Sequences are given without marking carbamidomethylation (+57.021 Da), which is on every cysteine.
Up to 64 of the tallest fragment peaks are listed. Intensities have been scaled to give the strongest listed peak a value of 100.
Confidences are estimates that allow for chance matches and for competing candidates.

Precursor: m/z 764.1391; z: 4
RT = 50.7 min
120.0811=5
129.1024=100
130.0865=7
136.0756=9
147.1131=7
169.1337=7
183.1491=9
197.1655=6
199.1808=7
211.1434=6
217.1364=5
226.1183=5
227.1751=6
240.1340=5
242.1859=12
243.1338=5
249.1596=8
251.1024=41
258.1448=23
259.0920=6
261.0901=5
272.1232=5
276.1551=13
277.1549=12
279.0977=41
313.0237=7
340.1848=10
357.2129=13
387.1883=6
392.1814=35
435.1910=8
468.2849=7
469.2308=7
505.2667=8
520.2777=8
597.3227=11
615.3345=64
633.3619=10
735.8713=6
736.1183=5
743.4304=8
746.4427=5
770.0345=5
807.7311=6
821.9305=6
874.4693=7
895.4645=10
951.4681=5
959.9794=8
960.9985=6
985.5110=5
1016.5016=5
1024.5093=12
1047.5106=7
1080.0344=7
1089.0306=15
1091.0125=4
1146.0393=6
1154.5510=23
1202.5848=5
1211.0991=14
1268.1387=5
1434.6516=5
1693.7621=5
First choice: IKDYLLMEEEFIRNQEQMKPLEEK, probability 99%
Formula: C135H217N33O43S2; Calculated monoisotopic mass: 3052.5249 Da; Precursor mass error: +0.8 ppm
Explained peaks:
y1-18	129.10
y5	615.33
DY-28 internal	251.10
DY internal	279.10
DYL internal	392.18
y2-18	258.14
y18^2+	1154.55
y17^2+	1089.03
y19^2+	1211.10
y2	276.16
b3	357.21
y16^2+	1024.51
YL internal	277.15
b2	242.19
b5	633.36
b3-17	340.18
y14^2+	895.46
immonium Y	136.08
PL-28 internal	183.15
y15^2+	959.98
DYLL internal	505.27
YL-28 internal	249.16
y6	743.43
b4	520.28
y17-18^2+	1080.03
PLEE internal	469.23
y1-17	130.09
y7	874.47
y1	147.11
LL-28 internal	199.18
KPLE internal	468.28
EE internal	259.09
y18-17^2+	1146.04
PL internal	211.14
y19^3+	807.73
y13^2+	821.93
y3-18	387.19
y23^4+	735.87
LL internal	227.18
b6	746.44
y8-17	985.51
y23^4+ 13C	736.12
y15-17^2+	951.47
ME internal	261.09
LE internal	243.13
immonium F	120.08
y19-17^2+	1202.58
y18^3+	770.03

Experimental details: The sample derives from Homo sapiens. Digestion protease: trypsin. These are HCD spectra.